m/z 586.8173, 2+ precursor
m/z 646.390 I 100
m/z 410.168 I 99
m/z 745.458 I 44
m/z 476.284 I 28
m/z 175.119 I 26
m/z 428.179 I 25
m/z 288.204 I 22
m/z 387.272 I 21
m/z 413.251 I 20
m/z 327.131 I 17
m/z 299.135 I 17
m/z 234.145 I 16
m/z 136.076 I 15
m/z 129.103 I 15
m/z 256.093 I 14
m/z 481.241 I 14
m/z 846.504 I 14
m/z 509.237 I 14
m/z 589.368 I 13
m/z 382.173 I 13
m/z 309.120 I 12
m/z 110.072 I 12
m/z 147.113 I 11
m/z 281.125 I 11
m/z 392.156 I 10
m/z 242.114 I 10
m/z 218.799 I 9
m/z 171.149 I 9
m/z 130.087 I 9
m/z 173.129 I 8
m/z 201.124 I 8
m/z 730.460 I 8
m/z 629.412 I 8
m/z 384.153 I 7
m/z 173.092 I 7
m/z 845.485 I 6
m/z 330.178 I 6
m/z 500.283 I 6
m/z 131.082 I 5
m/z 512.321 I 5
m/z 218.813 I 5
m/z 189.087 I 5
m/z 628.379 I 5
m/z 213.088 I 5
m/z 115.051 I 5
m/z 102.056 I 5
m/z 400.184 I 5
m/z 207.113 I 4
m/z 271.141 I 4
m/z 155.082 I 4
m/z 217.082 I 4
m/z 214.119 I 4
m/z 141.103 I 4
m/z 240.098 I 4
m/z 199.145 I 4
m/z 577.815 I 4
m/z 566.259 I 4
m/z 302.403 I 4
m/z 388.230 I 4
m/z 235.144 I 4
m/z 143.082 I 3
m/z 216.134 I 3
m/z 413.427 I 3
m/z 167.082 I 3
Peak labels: y_1 = 147.11, y_2 = 234.15, y_3 = 476.28, y_4 = 589.37, y_5 = 646.39, y_6 = 745.46, y_7 = 846.50, b_3 = 256.09, b_4 = 327.13, b_5 = 428.18, y_1-H2O = 129.10, y_1-NH3 = 130.09, y_2-H2O = 216.13, y_5-H2O = 628.38, b_4-H2O = 309.12, b_5-H2O = 410.17, b_6-H2O = 509.24, b_7-H2O = 566.26, a_4 = 299.14, a_5 = 400.18, precursor-H2O 2+ = 577.82, internal AT-H2O = 155.08, internal AT = 173.09, internal TV-CO = 173.13, internal TV = 201.12, internal K[GG]S = 330.18, internal GLK[GG] = 413.25, internal GLK[GG]S = 500.28, internal VGLK[GG] = 512.32
Candidates:
1) [Gln->pyro-Glu]-QGSATVGLK[GG]SK (confidence 99%)
Chemical formula: C49H85N15O18
Intensity explained: 66%
Backbone bonds with an ion: 8 of 10
Taxon: Homo sapiens
Residues whose order the peaks leave open: Q1-S3

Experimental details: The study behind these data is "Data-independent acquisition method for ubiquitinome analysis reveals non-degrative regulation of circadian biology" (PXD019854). Sample species: Homo sapiens. Proteins were subjected to digestion with trypsin. Acquisition: HCD on Q Exactive.